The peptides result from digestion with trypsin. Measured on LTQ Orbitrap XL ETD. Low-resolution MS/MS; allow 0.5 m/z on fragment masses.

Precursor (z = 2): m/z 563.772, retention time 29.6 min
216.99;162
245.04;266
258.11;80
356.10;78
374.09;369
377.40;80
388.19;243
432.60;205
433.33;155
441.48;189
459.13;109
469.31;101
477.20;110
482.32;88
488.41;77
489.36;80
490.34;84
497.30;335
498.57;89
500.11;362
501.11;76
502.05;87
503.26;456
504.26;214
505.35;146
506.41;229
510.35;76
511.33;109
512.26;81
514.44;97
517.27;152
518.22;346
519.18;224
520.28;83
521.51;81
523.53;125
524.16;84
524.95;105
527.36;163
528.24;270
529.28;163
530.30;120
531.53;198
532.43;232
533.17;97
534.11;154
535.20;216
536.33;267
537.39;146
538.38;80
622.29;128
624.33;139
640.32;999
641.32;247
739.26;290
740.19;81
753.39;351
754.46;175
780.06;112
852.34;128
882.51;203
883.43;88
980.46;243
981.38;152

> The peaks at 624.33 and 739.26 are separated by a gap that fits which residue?
The gap is 114.93, which matches aspartate (D), residue mass 115.03.

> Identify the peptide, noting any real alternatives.
DEEIHDLQK (almost certain, 99%)

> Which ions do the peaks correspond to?
388.19	y3 +LQK
503.26	y4 +D
640.32	y5 +H
753.39	y6 +I
377.40	y6²⁺
882.51	y7 +E
506.41	y8²⁺ +E
245.04	b2 +DE
374.09	b3 +E
624.33	b5 +IH
739.26	b6 +D
852.34	b7 +L
980.46	b8 +Q
258.11	y2-NH3
622.29	y5-H2O
497.30	y8-H2O²⁺
356.10	b3-H2O
216.99	a2
641.32	y5 isotope
740.19	b6 isotope
754.46	y6 isotope
883.43	y7 isotope
981.38	b8 isotope

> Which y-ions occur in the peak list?
y3, y4, y5, y6, y7 and y8.

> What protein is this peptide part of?
Flagellar attachment zone protein 1 (TCDM_07343, V5BAB9), residues 790 to 798.

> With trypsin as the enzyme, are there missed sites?
Missed cleavages: none.